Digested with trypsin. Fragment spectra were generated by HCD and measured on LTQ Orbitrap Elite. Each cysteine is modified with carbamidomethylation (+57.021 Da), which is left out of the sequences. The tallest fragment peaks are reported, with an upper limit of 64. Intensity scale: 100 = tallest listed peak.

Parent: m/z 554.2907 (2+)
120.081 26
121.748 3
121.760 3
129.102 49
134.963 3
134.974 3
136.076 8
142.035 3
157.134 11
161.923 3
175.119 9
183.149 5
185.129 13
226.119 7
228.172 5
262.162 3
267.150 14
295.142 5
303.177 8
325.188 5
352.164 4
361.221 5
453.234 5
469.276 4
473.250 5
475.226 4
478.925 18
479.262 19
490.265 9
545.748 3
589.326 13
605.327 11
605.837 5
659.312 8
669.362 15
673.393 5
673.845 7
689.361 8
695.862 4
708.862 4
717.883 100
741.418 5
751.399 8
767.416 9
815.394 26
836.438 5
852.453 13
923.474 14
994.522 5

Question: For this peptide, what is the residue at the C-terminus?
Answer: Arginine, symbol R.

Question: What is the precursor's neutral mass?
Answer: 1106.567 Da; that is (m/z − 1.00728) times 2.

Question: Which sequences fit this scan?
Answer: LASFTLGDQR
Certainty: 99%

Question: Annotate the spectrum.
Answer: 120.081 is imm F, 157.134 is a(2)+, 175.119 is y(1)+, 185.129 is b(2)+, 303.177 is y(2)+, 453.234 is y(8)-H2O++, 475.226 is y(4)+, 689.361 is y(6)+, 836.438 is y(7)+, 923.474 is y(8)+

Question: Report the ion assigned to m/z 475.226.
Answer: Peak at m/z 475.226, assigned y(4)+: the last 4 residues (GDQR), charge 1+.